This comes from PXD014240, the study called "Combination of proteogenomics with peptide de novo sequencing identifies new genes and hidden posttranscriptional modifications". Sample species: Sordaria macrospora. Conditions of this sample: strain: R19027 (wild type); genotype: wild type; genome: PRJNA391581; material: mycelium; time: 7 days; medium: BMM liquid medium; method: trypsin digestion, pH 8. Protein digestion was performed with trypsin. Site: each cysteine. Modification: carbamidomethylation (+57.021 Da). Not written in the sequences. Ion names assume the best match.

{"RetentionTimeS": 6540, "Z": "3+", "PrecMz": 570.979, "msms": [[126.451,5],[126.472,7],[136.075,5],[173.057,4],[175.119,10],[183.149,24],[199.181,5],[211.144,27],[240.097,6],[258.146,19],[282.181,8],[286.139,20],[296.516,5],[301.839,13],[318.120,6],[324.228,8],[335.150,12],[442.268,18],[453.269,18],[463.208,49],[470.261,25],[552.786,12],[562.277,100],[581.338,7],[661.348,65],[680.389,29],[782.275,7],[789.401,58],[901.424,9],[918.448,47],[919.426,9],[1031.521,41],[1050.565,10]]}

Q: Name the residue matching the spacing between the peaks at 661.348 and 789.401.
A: Observed 128.053, residue mass 128.059, matched to glutamine (Q).

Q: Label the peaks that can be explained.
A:
175.119 y1 +R
335.150 y2 +C
463.208 y3 +Q
562.277 y4 +V
661.348 y5 +V
789.401 y6 +Q
918.448 y7 +E
1031.521 y8 +L
173.057 b2 +N(deam)G
286.139 b3 +I
470.261 b5 +LA
680.389 b7 +PL
318.120 y2-NH3
901.424 y7-NH3
258.146 a3
442.268 a5
183.149 int. PL-CO
211.144 int. PL
282.181 int. LAP
324.228 int. PLL
453.269 int. PLLE

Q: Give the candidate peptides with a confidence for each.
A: N(deam)GILAPLLEQVVQCR
Confidence: 0.98
Not ruled out: none

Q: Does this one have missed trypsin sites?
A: None present.